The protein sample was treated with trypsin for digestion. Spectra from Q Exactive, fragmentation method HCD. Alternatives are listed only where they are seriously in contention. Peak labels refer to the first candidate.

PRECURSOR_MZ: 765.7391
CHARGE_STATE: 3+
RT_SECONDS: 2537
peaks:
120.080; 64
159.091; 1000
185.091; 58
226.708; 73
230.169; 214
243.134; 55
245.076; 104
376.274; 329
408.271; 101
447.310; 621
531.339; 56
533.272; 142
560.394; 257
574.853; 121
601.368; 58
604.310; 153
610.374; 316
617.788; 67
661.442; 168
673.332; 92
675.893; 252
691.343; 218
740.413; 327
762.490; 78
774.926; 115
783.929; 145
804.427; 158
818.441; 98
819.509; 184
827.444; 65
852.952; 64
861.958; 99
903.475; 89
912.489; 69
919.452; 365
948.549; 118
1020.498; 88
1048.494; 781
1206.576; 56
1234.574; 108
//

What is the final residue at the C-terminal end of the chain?
Lysine (K).

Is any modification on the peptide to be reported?
Yes. Reportable: a TMT 6/10/11-plex tag on the N-terminus and a TMT 6/10/11-plex tag on K17.

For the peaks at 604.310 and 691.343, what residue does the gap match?
With a residue mass of 87.032, serine (S) matches the gap of 87.033.

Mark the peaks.
y1 +K[TMT6plex] 376.274; y2 +A 447.310; y3 +L 560.394; y4 +T 661.442; y5 +T 762.490; y6 +G 819.509; y7 +E 948.549; b3 +[TMT6plex]-STD 533.272; b4 +A 604.310; b5 +S 691.343; b6 +L 804.427; b7 +D 919.452; b8 +E 1048.494; b9 +W 1234.574; b5-H2O 673.332; a8 1020.498; a9 1206.576; internal LE 243.134; internal DE 245.076; immonium W 159.091; intact tag 230.169

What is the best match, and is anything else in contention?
{"[TMT6plex]-STDASLDEWLEGTTLAK[TMT6plex]": "99%"}

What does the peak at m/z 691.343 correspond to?
The identity of the m/z 691.343 peak is b5: the first 5 residues (STDAS), charge 1+.